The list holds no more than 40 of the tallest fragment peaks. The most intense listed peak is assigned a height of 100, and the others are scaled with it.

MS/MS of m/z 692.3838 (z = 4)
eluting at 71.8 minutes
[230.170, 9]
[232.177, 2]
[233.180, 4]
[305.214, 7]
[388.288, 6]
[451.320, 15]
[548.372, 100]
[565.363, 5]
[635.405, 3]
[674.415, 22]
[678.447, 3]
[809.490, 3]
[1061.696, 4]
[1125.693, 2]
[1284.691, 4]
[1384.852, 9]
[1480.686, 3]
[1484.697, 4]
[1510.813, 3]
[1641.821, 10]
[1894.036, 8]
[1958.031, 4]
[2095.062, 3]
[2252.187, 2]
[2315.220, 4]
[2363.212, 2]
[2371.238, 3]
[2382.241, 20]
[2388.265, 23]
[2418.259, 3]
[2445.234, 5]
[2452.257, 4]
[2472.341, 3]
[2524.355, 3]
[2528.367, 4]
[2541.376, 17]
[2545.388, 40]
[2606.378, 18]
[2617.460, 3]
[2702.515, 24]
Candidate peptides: {"[TMTpro]-M[Oxidation]QLK[TMTpro]PMEINPEMLNK[TMTpro] plus a sodium ion in place of a proton (+21.982 Da), site not determined": "tentative, 40%"}
Peaks accounted for: 305.214: intact tag; 451.320: y1; 565.363: y2; 678.447: y3; 809.490: y4; 1061.696: b4-64; 1125.693: b4; 1641.821: y11; 1894.036: b11-64; 1958.031: b11

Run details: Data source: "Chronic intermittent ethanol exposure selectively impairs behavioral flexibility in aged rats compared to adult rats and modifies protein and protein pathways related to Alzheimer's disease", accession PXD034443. Sample: Rattus norvegicus. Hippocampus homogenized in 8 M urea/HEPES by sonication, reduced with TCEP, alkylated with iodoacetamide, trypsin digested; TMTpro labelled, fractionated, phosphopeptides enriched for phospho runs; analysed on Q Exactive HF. Sample details: material: hippocampus; time: aged (70 weeks old at start); tmt mix: ethanol gavage and water gavage rats; fraction: 10. Enzyme: trypsin. The data come from Q Exactive HF.